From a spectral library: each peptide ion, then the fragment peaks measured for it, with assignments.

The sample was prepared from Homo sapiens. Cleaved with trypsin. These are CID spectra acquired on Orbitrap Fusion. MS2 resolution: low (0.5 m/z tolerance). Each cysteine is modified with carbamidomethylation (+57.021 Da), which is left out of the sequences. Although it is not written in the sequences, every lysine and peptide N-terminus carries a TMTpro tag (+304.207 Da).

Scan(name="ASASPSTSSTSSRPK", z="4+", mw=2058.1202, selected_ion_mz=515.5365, peaks={
    349.22: 4,
    396.23: 4,
    439.62: 4,
    444.93: 4,
    468.50: 5,
    474.30: 5,
    479.44: 2,
    480.55: (21, "y11+++"),
    483.11: 3,
    483.83: 7,
    487.27: 3,
    488.36: 6,
    489.97: 5,
    490.84: 3,
    494.20: 19,
    497.42: (11, "b8++"),
    498.71: 10,
    499.66: 3,
    500.88: 6,
    502.23: 13,
    503.41: 4,
    504.53: 6,
    505.24: 3,
    506.66: 100,
    507.56: 5,
    508.95: 7,
    531.68: 2,
    534.08: (9, "y7++"),
    548.34: (4, "y2"),
    577.50: (7, "y8++"),
    605.52: 2,
    621.41: (7, "b4"),
    622.38: (3, "b4 iso1"),
    627.98: (2, "y9++"),
    633.44: 2,
    634.90: 2,
    711.38: 2,
    720.03: (2, "y11++"),
    874.51: 2,
    875.47: 2
})
Conf.: high